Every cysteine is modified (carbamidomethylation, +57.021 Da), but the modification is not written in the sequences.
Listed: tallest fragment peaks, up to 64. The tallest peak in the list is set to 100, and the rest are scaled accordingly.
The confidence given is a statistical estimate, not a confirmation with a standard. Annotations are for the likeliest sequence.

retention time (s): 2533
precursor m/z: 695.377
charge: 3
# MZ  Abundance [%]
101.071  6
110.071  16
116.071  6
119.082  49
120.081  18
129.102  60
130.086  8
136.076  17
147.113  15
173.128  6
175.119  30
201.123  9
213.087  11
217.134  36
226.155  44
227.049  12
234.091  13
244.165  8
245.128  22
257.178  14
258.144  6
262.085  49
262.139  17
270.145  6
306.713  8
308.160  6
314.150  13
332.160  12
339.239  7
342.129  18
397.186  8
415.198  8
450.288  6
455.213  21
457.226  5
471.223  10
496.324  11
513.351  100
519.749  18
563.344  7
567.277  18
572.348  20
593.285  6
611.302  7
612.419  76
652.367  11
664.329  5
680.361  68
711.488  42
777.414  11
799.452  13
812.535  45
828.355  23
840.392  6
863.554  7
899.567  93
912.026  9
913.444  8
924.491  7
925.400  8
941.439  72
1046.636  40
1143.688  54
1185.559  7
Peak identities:
- y1 +R, 175.119
- y4 +PLK, 513.351
- y4^2, 257.178
- y5 +V, 612.419
- y5^2, 306.713
- y6 +V, 711.488
- y7 +T, 812.535
- y8 +S, 899.567
- y8^2, 450.288
- y9 +F, 1046.636
- y10 +P, 1143.688
- y10^2, 572.348
- y14^2, 799.452
- y16^2 +PK, 912.026
- b2 +TC, 262.085
- b7, 828.355
- b8 +L, 941.439
- b8^2, 471.223
- b9^2 +P, 519.749
- b10 +F, 1185.559
- b10^2, 593.285
- y4-17, 496.324
- y10-18^2, 563.344
- a2, 234.091
- a8, 913.444
- internal-TV-28, 173.128
- internal-TV, 201.123
- internal-PD, 213.087
- internal-PF-28, 217.134
- internal-PK, 226.155
- internal-PF, 245.128
- internal-PFS-18, 314.150
- internal-PFS, 332.160
- internal-PLK, 339.239
- internal-PDE, 342.129
- internal-PDEL, 455.213
- internal-PKPDE, 567.277
- internal-PKPDEL, 680.361
- imm F, 120.081
Top candidate: TCPKPDELPFSTVVPLKR [almost certain]
Modifications: only the fixed ones | Formula: C94H154N24O27S | Calculated mass: 2083.1136 Da | Explained intensity: 77% | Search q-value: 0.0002 | Measured neutral mass: 2083.109 Da

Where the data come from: The sample was digested using trypsin. MS/MS acquired on Q Exactive HF-X.